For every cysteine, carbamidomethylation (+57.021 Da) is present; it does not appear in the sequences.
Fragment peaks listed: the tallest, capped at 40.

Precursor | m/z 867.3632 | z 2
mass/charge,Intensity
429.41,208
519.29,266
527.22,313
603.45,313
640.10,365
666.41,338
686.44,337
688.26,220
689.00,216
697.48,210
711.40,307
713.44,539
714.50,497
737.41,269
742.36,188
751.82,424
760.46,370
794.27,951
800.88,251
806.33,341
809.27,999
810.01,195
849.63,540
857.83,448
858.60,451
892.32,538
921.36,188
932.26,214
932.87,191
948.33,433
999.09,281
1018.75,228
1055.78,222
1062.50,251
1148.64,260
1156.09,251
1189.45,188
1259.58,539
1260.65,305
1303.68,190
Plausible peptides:
1. VDESGPSGLGAM(+15.99)AS(+79.97)FGR - 0.99
Mods: oxidation on M12 and phosphorylation on S14; Chemical formula: C68H109N20O29PS; Mass error: -0.5 ppm; Cleavages seen: 4 of 16; Observed mass: 1732.712 Da; Residues the ladder does not order: V1-D2, E3-S4, G5-S7, G8-L9, G10-R17
Annotated peaks: y8 (892.32) | y10 (1062.50) | y13 (1303.68) | y15 2+ (760.46) | y5-H3PO4 (519.29) | y6-H3PO4 (666.41) | y7-H3PO4 (737.41) | y8-H3PO4 (794.27) | y12-H3PO4 (1148.64) | y13-H3PO4 2+ (603.45) | y15-H3PO4 2+ or b8-H2O (711.40) | parent-H2O 2+ (858.60)

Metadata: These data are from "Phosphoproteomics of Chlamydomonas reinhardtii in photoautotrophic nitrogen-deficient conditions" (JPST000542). The study asks which phosphorylation events depend on the kinase TAR1 in Chlamydomonas reinhardtii under photoautotrophic nitrogen-deficient conditions with air containing 5% CO2. Wild type, the tar1-1 mutant and a third line (C1, probably a complemented line) were sampled at 0, 0.5 and 6 h, with four replicates each, for phosphoproteomics. Conditions of this sample: organism: Chlamydomonas reinhardtii; material: cells; genotype: wild type; medium: photoautotrophic, nitrogen-deficient, air with 5% CO2. Protein cleavage by trypsin. The peptides were measured on LTQ Orbitrap. Expect fragment mass errors of up to 0.5 m/z.